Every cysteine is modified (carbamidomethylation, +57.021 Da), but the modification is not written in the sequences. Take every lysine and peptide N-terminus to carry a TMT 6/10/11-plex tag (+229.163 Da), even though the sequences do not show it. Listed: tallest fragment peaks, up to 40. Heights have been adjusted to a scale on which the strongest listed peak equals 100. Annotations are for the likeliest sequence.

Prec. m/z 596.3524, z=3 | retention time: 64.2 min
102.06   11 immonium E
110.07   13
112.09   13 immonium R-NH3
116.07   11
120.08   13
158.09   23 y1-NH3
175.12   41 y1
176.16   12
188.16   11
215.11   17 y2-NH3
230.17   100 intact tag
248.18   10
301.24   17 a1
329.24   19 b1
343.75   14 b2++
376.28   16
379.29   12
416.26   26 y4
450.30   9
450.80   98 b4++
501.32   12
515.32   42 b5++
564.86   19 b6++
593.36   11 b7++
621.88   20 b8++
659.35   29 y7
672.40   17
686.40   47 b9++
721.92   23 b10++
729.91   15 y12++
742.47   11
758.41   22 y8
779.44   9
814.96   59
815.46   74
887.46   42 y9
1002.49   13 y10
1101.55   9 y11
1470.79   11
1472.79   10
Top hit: VKVDEVGGEALGR, probability 99%
Modified residues: only the fixed ones; Formula: C72[13C]8H137N19[15N]2O24; Backbone bonds with an ion: 11 of 12; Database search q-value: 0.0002; Residues the ladder does not order: L11-G12

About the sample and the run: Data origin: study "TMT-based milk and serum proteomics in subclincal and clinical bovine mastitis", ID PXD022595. Source organism: Bos taurus. The proteins had been digested by trypsin. Spectra were acquired on Q Exactive.